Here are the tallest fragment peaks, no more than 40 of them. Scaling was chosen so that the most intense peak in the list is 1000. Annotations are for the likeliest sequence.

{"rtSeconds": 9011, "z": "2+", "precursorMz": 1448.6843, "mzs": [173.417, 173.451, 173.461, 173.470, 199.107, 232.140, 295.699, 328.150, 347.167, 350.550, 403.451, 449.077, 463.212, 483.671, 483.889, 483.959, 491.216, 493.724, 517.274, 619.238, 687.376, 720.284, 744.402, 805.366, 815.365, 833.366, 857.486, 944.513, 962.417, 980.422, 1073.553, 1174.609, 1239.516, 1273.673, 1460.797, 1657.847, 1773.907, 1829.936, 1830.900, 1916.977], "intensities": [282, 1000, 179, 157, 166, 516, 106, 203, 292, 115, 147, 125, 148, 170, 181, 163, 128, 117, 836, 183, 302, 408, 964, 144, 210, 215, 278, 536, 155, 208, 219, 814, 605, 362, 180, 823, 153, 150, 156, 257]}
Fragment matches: {"232.140": "y2 +GR", "347.167": "y3 +D", "517.274": "y5 +GI", "687.376": "y7 +GI", "744.402": "y8 +G", "857.486": "y9 +I", "944.513": "y10 +S", "1073.553": "y11 +E", "1174.609": "y12 +T", "1273.673": "y13 +V", "1657.847": "y16 +PTW", "199.107": "b2 +TP", "328.150": "b3 +E", "491.216": "b4 +Y", "720.284": "b6 +ND", "833.366": "b7 +L", "980.422": "b8 +F", "1239.516": "b11 +SGD", "815.365": "b7-H2O", "962.417": "b8-H2O", "619.238": "int(PEYND)"}
Hits:
1. TPEYNDLFSGDPTWVTESIGGIGIDGR: almost certain
PTMs: none; Calculated monoisotopic mass: 2895.3563 Da; Matched intensity: 68%; Cleavages seen: 17 of 26; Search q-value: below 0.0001

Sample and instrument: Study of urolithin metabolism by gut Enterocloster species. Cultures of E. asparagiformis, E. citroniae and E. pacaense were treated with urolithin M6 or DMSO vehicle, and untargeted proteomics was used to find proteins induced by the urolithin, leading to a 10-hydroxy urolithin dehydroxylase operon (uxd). Recorded for this sample: material: cell lysate; treatment: vehicle (DMSO); time: 4 h. Proteins were digested with trypsin. For these measurements the instrument was Orbitrap Fusion.